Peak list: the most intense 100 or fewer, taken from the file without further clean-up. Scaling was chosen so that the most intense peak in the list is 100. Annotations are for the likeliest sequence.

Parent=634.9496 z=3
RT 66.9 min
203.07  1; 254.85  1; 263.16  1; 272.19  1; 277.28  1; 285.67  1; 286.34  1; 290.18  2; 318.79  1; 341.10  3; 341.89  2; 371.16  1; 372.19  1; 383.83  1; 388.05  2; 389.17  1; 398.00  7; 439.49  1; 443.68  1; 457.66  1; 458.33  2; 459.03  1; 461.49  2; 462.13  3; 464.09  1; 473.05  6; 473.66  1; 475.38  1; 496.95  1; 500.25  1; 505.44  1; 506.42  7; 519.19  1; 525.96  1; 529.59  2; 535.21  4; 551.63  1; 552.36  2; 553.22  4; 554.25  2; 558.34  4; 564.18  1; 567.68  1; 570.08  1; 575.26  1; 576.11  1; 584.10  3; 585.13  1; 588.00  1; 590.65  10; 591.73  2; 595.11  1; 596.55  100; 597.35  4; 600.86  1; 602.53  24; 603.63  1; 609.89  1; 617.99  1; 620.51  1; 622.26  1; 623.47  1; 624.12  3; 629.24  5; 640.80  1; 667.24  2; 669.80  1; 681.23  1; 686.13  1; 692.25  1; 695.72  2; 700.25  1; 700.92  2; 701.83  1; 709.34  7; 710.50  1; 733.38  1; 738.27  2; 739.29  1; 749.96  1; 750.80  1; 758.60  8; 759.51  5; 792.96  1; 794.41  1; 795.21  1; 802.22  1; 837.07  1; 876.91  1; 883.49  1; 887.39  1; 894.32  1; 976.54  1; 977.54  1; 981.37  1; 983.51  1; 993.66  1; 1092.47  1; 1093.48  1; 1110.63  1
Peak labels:
- 624.12: y5
- 738.27: y6 +N
- 553.22: b2 +(tmt)-WH
- 341.10: b3(2+) +Q
- 398.00: b4(2+) +L
- 473.05: b9(3+)
- 758.60: b10(2+) +V
- 590.65: b12(3+) +SS(ph)
- 290.18: y3-H3PO4
- 506.42: y9-H3PO4(2+)
- 602.53: prec-H3PO4(3+)
- 739.29: y6+i
Top hit: (tmt)-WHQLQNENHVSS(ph)D (0.70); (tmt)-WHQLQNENHVS(ph)SD (0.30)
Protein match: Rabphilin-3A (Rph3a, P47708)

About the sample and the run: The sample derives from Mus musculus. Recorded for this sample: material: striatum; treatment: L-DOPA; extract: phosphopeptide enrichment (Fe-NTA). The enzyme used for digestion was trypsin. Which instrument and fragmentation? Orbitrap Fusion and CID. Expect fragment mass errors of up to 0.5 m/z.